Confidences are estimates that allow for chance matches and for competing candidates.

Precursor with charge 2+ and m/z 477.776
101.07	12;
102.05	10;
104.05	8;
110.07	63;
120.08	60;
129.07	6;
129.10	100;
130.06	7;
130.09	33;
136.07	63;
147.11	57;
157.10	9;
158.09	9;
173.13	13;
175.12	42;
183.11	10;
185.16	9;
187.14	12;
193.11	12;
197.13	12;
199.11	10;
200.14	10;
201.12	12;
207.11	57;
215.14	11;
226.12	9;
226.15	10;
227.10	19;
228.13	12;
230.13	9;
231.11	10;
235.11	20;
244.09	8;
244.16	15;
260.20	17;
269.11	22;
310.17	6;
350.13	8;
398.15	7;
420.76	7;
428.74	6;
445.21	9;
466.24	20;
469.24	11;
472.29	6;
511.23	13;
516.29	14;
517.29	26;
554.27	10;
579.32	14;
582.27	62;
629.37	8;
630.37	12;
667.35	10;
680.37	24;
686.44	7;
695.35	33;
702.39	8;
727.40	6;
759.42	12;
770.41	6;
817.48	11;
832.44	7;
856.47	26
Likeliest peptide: HMELAIIK
ID confidence: 98%
Alternative assignments: none
Explained intensity: 40% | Precursor neutral mass: 953.537 Da
Peak labels: 129.10 -> y1-H2O, 110.07 -> imm(H), 582.27 -> b5, 147.11 -> y1, 695.35 -> b6, 130.09 -> y1-NH3, 269.11 -> b2, 260.20 -> y2, 511.23 -> b4, 817.48 -> y7, 667.35 -> a6, 554.27 -> a5, 102.05 -> imm(E), 445.21 -> int(MELA), 104.05 -> imm(M), 398.15 -> b3, 686.44 -> y6

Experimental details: Sample conditions: organism: Dichocoenia stokesii; material: coral nubbin (tissue with skeleton). Proteins were proteolysed with trypsin. Instrument | Orbitrap Fusion Lumos.